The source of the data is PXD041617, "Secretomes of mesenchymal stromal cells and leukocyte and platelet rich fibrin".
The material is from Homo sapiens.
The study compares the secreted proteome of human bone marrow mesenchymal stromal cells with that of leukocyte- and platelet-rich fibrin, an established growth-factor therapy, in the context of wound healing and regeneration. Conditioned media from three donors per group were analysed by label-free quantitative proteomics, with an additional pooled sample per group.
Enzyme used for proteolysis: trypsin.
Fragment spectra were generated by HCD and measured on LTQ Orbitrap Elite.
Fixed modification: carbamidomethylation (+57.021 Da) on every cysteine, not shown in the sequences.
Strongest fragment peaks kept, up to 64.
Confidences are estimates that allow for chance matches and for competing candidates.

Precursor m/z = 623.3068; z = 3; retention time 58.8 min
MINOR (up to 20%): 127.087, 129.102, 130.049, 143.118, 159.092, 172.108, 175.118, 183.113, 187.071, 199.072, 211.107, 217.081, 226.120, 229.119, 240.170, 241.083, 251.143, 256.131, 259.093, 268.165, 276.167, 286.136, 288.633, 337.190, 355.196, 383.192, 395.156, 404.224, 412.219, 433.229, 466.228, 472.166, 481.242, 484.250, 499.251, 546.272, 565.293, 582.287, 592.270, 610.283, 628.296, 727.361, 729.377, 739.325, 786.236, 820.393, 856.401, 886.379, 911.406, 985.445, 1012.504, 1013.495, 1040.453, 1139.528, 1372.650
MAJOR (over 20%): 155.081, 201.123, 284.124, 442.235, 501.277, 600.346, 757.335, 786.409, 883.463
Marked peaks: 175.118 y1 +R | 276.167 y2 +T | 404.224 y3 +Q | 501.277 y4 +P | 251.143 y4++ | 600.346 y5 +V | 786.409 y7 +GE | 883.463 y8 +P | 442.235 y8++ | 1012.504 y9 +E | 820.393 y16++ | 229.119 b2 +EV | 383.192 b4 +PG | 727.361 b8 | 856.401 b9 +E | 985.445 b10 +E | 1139.528 b12 +PG | 484.250 y4-NH3 | 433.229 y8-H2O++ | 211.107 b2-H2O | 565.293 b6-H2O | 201.123 a2 | 355.196 a4 | 127.087 internal PG-CO | 155.081 internal PG | 187.071 internal GE | 199.072 internal SE-H2O | 217.081 internal SE | 226.120 internal PQ | 241.083 internal EE-H2O | 259.093 internal EE | 268.165 internal PGL | 284.124 internal EPG | 412.219 internal PGLSG | 499.251 internal PGLSGS
Best candidate: EVPGLSGSEEPGEVPQTR [0.99]
Modifications: none
Elemental formula: C78H126N22O31
Precursor error: +1.4 ppm
Explained intensity: 74%
Bond coverage: 12 of 17
From protein: Protein unc-13 homolog D (UNC13D, Q70J99)
Protein positions: 1024-1041
Taxon: Homo sapiens
Stretches of unproven order: E1-V2, P3-G4, L5-S8